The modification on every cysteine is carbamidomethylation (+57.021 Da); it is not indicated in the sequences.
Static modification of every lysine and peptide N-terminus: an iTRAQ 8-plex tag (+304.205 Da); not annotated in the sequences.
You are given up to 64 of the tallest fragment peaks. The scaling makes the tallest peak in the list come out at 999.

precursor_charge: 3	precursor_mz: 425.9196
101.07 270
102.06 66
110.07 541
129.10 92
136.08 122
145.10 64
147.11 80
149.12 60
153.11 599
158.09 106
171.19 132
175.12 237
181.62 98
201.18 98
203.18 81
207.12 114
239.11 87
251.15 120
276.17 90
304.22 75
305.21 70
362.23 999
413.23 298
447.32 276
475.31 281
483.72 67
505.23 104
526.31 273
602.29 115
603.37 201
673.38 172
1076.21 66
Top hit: GLQFLHTR - 0.99
PTMs: only the fixed ones
Theoretical neutral mass: 1274.7402 Da
Precursor error: -2.5 ppm
Cleavages seen: 7 of 7
Order not shown by the fragments: none
Fragment assignments:
101.07	imm. Q
110.07	imm. H
158.09	y1-NH3
175.12	y1
207.12	y3²⁺
239.11	HT internal
251.15	LH internal
276.17	y2
305.21	tag ion
362.23	b1
413.23	y3
447.32	a2
475.31	b2
526.31	y4
603.37	b3
673.38	y5

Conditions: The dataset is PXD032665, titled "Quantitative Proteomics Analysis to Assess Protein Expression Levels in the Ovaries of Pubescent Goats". Source organism: Capra hircus. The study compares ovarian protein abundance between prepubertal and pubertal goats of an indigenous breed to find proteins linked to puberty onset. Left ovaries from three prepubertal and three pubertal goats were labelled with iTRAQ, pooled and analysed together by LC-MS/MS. Digestion of the proteins employed trypsin. Which instrument? Q Exactive HF.